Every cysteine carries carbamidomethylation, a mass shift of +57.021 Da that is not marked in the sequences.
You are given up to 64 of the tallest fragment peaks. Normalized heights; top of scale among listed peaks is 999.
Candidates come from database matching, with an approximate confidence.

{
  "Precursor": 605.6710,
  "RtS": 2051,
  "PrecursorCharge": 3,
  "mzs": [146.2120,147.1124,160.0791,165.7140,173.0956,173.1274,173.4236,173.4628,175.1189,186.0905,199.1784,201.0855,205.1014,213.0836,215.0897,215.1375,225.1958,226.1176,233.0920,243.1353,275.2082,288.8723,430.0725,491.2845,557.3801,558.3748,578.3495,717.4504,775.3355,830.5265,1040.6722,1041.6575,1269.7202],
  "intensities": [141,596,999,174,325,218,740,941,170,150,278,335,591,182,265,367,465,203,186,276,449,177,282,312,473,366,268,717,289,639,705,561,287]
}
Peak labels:
ion	m/z
y(1) +K	147.1124
y(2) +K	275.2082
y(4) +TD	491.2845
y(6) +LL	717.4504
y(7) +I	830.5265
y(9) +PL	1040.6722
y(11) +DN	1269.7202
b(2) +MT	233.0920
b(7)	775.3355
a(2)	205.1014
Top candidate: MTAELDNPLILLTDKK
Assignment confidence: 99%
PTMs: none; Monoisotopic mass: 1813.9859 Da; Error: +2.9 ppm; From protein: Chaperonin GroEL (groEL, Q8R5X7); Order taken from the database: M1-T2, A3-L5, D6-N7, P8-L9, T13-D14

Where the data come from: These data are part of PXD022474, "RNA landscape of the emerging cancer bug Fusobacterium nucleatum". The specimen is from Fusobacterium nucleatum subsp. nucleatum ATCC 23726. Experimental condition: strain: ATCC 23726. Protease used: trypsin. Spectra from Orbitrap Fusion, fragmentation method HCD.